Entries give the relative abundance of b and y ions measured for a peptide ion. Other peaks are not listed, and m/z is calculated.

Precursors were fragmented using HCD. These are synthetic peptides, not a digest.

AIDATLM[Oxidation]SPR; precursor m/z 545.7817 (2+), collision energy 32
906.435 = 100 y8
185.128 = 49 b2
300.155 = 41 b3
720.371 = 40 y6
619.323 = 31 y5
791.408 = 30 y7
506.239 = 27 y4
359.204 = 17 y3
272.172 = 9 y2
371.193 = 5 b4
360.689 = 4 y6^2+
472.240 = 4 b5
175.119 = 3 y1
310.165 = 2 y5^2+
510.263 = 2 y9^2+

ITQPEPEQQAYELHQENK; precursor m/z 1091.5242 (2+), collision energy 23
920.429 = 100 y15^2+
1613.755 = 18 y13
984.458 = 17 y16^2+
807.381 = 12 y13^2+
1839.851 = 11 y15
569.293 = 10 b5
1034.982 = 8 y17^2+
655.316 = 7 y5
343.198 = 5 b3
518.257 = 5 y4
768.400 = 5 y6
897.442 = 4 y7
1131.543 = 4 y9
1664.792 = 4 b14
1018.471 = 3 b17^2+
1060.506 = 3 y8
1259.601 = 3 y10
1387.660 = 3 y11
1527.733 = 3 b13
261.156 = 2 y2
390.198 = 2 y3
1122.543 = 2 b10
1414.649 = 2 b12
795.388 = 1 b7
923.447 = 1 b8
1051.505 = 1 b9
1792.850 = 1 b15
1921.893 = 1 b16

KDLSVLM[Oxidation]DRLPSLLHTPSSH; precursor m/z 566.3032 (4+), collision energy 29
427.194 = 100 y4
156.077 = 92 y1
712.037 = 77 y19^3+
799.453 = 69 b14^2+
528.241 = 62 y5
673.695 = 54 y18^3+
333.154 = 46 y6^2+
578.991 = 46 b15^3+
674.035 = 46 b18^3+
742.911 = 46 b13^2+
612.673 = 38 b16^3+
665.300 = 38 y6
636.000 = 31 y17^3+
606.989 = 23 y16^3+
686.369 = 23 b12^2+
243.109 = 15 y2
244.129 = 15 b2
860.446 = 15 y15^2+
538.280 = 8 y10^2+
573.966 = 8 y15^3+
953.496 = 8 y17^2+

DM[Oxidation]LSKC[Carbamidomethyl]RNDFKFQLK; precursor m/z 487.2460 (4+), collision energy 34
405.747 = 100 y6^2+
535.324 = 65 y4
147.113 = 52 y1
561.971 = 46 y13^3+
263.070 = 42 b2
568.745 = 39 b9^2+
524.277 = 38 y12^3+
260.197 = 30 y2
332.213 = 13 y5^2+
663.419 = 12 y5
511.231 = 11 b8^2+
785.912 = 11 y12^2+
678.348 = 9 y10^2+
268.166 = 8 y4^2+
388.255 = 8 y3
495.266 = 7 y11^3+
376.154 = 5 b3
742.396 = 5 y11^2+
610.983 = 3 y14^3+
379.499 = 2 b9^3+
452.568 = 2 y10^3+
454.210 = 2 b7^2+
520.243 = 2 b12^3+
642.279 = 2 b10^2+
706.326 = 2 b11^2+
810.487 = 2 y6
598.333 = 1 y9^2+

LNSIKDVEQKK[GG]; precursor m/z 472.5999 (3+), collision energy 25
651.854 = 100 y10^2+
594.833 = 84 y9^2+
228.134 = 19 b2
494.775 = 13 y7^2+
646.352 = 9 y4
551.317 = 8 y8^2+
671.372 = 7 b6
860.447 = 7 y6
261.156 = 6 y1
517.309 = 6 y3
315.166 = 4 b3
389.251 = 4 y2
450.245 = 4 b8^2+
988.542 = 4 y7
745.420 = 3 y5
373.214 = 2 y5^2+
770.441 = 2 b7
899.483 = 2 b8

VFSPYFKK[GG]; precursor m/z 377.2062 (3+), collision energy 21
398.721 = 100 y5^2+
442.237 = 46 y6^2+
796.435 = 29 y5
699.382 = 25 y4
247.144 = 23 b2
536.319 = 17 y3
389.251 = 6 y2
261.156 = 5 y1
334.176 = 5 b3
350.195 = 5 y4^2+
431.229 = 2 b4
515.771 = 2 y7^2+
883.467 = 2 y6

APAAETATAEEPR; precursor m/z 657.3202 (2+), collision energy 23
621.802 = 100 y12^2+
874.427 = 63 y8
702.342 = 54 y6
272.172 = 50 y2
440.214 = 46 b5
1003.469 = 44 y9
240.134 = 42 b3
311.171 = 40 b4
773.379 = 40 y7
169.097 = 31 b2
1074.506 = 30 y10
1145.543 = 29 y11
601.294 = 28 y5
612.299 = 23 b7
541.262 = 22 b6
401.214 = 18 y3
530.257 = 18 y4
1042.469 = 15 b11
713.346 = 9 b8
913.426 = 7 b10
784.384 = 5 b9
573.275 = 4 y11^2+
175.119 = 1 y1

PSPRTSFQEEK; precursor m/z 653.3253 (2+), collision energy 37
1030.495 = 100 b9
147.113 = 84 y1
901.453 = 79 b8
773.394 = 58 b7
276.155 = 55 y2
185.092 = 48 b2
1121.559 = 43 y9
1159.538 = 40 b10
561.283 = 31 y9^2+
451.230 = 27 b8^2+
1208.591 = 25 y10
604.799 = 24 y10^2+
515.751 = 20 b9^2+
405.198 = 18 y3
626.326 = 17 b6
438.246 = 16 b4
868.405 = 10 y7
533.257 = 4 y4
767.357 = 4 y6
580.273 = 3 b10^2+

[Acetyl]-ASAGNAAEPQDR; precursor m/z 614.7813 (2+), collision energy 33
515.257 = 100 y4
715.337 = 51 y6
175.119 = 48 y1
514.226 = 29 b6
786.374 = 28 y7
957.438 = 26 y9
644.300 = 23 y5
272.124 = 22 b3
900.417 = 20 y8
201.087 = 16 b2
329.146 = 15 b4
443.188 = 6 b5
290.146 = 5 y2